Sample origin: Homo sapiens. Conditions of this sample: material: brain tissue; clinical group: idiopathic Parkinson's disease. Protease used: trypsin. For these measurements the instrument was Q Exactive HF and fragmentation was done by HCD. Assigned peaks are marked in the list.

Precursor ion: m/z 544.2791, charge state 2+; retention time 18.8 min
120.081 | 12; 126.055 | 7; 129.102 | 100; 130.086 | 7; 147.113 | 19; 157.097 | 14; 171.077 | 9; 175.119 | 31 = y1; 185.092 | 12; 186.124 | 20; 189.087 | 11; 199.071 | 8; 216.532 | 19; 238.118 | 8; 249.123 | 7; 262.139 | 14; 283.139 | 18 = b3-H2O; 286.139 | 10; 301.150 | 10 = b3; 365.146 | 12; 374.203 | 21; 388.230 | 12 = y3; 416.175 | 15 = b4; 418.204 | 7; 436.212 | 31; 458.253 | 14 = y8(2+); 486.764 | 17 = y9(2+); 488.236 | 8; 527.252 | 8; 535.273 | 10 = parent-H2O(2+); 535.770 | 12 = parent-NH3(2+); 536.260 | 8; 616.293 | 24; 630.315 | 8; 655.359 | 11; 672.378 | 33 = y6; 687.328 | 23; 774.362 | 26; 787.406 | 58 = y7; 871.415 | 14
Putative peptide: DGKDQGVNVR [0.99]
Mods: none; Monoisotopic mass: 1086.5418 Da; Precursor mass error: +1.7 ppm; Intensity explained: 33%; Observed mass: 1086.544 Da